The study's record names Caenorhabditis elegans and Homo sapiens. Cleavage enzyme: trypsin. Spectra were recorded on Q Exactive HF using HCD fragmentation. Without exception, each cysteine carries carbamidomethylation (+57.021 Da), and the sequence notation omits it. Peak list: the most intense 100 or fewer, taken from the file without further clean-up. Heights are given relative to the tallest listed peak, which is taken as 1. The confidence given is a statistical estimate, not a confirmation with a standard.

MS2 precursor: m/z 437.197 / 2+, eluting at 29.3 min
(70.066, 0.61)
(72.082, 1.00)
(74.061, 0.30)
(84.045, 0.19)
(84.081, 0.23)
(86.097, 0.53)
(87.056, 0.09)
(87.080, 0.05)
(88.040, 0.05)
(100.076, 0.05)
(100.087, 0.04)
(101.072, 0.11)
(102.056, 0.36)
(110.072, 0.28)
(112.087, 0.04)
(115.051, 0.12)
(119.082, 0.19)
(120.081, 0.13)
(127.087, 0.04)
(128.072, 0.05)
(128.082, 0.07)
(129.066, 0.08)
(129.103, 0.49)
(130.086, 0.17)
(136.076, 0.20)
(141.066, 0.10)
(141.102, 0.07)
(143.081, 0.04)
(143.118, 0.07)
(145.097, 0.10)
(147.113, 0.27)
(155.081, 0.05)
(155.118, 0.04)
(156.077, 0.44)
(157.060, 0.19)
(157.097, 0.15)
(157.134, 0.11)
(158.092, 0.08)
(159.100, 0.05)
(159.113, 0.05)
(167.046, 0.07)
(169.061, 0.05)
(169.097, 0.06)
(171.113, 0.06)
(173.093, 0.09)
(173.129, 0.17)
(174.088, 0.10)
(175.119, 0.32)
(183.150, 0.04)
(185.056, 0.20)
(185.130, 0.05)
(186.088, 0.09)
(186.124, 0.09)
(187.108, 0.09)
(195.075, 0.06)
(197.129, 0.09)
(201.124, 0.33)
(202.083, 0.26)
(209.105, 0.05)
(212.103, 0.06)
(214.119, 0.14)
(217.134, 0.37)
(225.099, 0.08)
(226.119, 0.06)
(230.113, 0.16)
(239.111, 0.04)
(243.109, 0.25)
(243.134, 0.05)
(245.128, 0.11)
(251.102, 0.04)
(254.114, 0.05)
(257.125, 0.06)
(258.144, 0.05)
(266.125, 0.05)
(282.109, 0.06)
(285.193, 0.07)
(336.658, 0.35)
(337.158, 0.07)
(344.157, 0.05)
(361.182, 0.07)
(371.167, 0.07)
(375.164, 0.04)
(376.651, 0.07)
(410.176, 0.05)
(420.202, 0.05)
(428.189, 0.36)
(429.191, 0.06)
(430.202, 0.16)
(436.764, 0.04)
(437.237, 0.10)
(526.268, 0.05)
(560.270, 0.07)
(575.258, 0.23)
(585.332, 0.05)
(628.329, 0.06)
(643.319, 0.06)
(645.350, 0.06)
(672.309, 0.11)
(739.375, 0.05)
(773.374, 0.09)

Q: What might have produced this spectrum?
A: SNPFGGASH, 99%

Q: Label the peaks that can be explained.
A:
imm. P	70.066
y1	156.077
y5	428.189
y7(2+)	336.658
imm. H	110.072
b2	202.083
y2	243.109
y6	575.258
b2-NH3	185.056
imm. F	120.081
y7	672.309
a2	174.088
y4(2+)	186.088
imm. N	87.056
y2-H2O	225.099
y7(2+) iso1	337.158
y4	371.167
y5 iso1	429.191
b3-NH3	282.109
y5-H2O	410.176